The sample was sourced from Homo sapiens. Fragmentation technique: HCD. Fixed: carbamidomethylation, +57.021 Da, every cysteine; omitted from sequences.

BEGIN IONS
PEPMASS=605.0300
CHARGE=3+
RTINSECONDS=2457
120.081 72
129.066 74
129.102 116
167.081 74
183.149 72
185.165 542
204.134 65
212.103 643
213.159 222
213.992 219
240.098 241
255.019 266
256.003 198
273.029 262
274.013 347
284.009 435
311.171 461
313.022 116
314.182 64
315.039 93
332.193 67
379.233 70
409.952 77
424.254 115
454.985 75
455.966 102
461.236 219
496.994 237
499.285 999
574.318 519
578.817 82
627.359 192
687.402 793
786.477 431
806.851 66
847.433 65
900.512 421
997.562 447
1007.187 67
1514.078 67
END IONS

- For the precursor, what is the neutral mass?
  Multiplying (m/z − 1.00728) by 3 gives a neutral mass of 1812.068 Da.

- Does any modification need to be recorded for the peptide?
  No, nothing to report.

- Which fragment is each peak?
  204.134 y2 +GK, 332.193 y3 +Q, 461.236 y4 +E, 574.318 y5 +L, 687.402 y6 +L, 786.477 y7 +V, 900.512 y8 +N, 997.562 y9 +P, 499.285 y9^2+, 129.102 y1-18, 314.182 y3-18, 185.165 internal IV-28, 212.103 internal PN, 213.159 internal IV, 311.171 internal VPN, 424.254 internal IVPN

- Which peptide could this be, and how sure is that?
  AQLYKIVPNVLLEQGK [90%]

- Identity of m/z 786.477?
  At m/z 786.477 the ion is y7, which denotes the last 7 residues (VLLEQGK), charge 1+.

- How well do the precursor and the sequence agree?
  The deviation from the calculated m/z of 605.0242 is +9.5 ppm.

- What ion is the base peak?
  m/z 499.285, ion y9^2+, the last 9 residues (PNVLLEQGK), charge 2+.